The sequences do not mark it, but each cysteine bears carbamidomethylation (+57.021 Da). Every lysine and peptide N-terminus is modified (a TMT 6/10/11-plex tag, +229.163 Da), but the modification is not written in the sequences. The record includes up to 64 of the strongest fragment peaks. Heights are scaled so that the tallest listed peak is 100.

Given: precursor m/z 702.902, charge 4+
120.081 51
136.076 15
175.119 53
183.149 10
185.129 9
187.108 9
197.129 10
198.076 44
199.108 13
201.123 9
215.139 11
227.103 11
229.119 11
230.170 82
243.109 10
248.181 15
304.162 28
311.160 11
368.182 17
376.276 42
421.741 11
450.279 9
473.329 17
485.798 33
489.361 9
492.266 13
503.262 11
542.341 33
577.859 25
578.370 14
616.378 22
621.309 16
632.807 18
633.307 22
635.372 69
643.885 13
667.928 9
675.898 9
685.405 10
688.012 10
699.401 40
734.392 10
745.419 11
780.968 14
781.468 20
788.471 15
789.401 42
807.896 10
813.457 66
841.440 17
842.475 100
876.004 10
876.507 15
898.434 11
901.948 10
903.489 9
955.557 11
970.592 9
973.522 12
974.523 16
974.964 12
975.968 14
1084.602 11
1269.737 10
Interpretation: RDAILTALADQLDVEIPESLLQR, 0.99
Calculated mass: 2807.5596 Da; Matched intensity: 45%; Backbone bonds with an ion: 13 of 22; Precursor neutral mass: 2807.579 Da; Order not shown by the fragments: R1-T6, L12-D13, S19-Q22
Explained peaks:
842.475: y7
230.170: intact tag
635.372: b10++
813.457: b13++
175.119: y1
699.401: b11++
542.341: b8++
485.798: b7++
577.859: b9++
616.378: y5
955.557: y8
745.419: y6
421.741: y7++
1084.602: y9
1269.737: b10
970.592: b7
450.279: b6++

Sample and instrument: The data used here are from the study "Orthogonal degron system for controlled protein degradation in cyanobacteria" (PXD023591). Organism of origin: Synechococcus elongatus PCC 7942 = FACHB-805. Sample conditions: strain: PCC 7942; method: TMT labelling, nanoLC-MS/MS Q Exactive HF-X, HCD DDA; mixed conditions: uninduced, 2 h induced, 4 h induced degron system (3 replicates each). Peptides were produced with trypsin as the protease.